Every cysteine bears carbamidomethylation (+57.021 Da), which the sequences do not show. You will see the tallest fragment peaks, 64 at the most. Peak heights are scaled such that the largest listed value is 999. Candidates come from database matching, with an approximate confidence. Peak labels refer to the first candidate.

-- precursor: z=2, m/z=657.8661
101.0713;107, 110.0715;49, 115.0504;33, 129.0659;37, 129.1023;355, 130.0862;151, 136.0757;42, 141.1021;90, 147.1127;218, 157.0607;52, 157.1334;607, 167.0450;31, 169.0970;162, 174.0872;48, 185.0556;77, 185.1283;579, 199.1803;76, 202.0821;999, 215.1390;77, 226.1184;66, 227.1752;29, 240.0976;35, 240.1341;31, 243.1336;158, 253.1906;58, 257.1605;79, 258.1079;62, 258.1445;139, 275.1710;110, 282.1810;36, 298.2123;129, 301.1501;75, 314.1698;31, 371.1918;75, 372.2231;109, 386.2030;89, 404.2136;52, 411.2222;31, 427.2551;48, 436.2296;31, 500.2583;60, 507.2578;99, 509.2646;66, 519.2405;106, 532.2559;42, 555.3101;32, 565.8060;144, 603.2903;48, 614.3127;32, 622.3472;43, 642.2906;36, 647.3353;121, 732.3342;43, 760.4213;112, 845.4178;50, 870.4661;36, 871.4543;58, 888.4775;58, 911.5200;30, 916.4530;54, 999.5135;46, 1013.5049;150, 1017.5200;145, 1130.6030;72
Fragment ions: 147.11: y1; 275.17: y2; 404.21: y3; 519.24: y4; 647.34: y5; 760.42: y6; 888.48: y7; 1017.52: y8; 509.26: y8²⁺; 1130.60: y9; 565.81: y9²⁺; 622.35: y10²⁺; 185.13: b2; 298.21: b3; 427.26: b4; 555.31: b5; 911.52: b8; 129.10: y1-H2O; 130.09: y1-NH3; 257.16: y2-H2O; 258.14: y2-NH3; 386.20: y3-H2O; 870.47: y7-H2O; 871.45: y7-NH3; 436.23: y7-NH3²⁺; 999.51: y8-H2O; 500.26: y8-H2O²⁺; 157.13: a2; 199.18: internal-LI-CO; 215.14: internal-IE-CO; 227.18: internal-LI; 240.10: internal-EQ-H2O; 243.13: internal-IE; 258.11: internal-EQ; 371.19: internal-IEQ; 101.07: imm. Q
Leading candidate: ALIEQLKDEQK
P(correct): 0.99
Competing matches: none
Mods: none
Calculated mass: 1313.7191 Da
Intensity explained: 62%
Cleavages seen: 10 of 10
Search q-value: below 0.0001
Organism: Aliivibrio salmonicida
Measured neutral mass: 1313.718 Da
Looks chimeric with: SNVPALEACPQK/2 at m/z 657.33, with 202.08: b2; 301.15: b3; 372.22: y3; 532.26: y4; 603.29: y5; 732.33: y6; 845.42: y7; 916.45: y8; 1013.50: y9

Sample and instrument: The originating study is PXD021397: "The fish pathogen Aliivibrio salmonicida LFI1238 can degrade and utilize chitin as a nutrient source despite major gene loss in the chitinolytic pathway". The sample is from Aliivibrio salmonicida LFI1238. Conditions of this sample: strain: LFI1238; medium: minimal medium with 1% beta-chitin as sole carbon source; time: mid-exponential phase. For digestion, trypsin was used. Instrument: Q Exactive; fragmentation: HCD.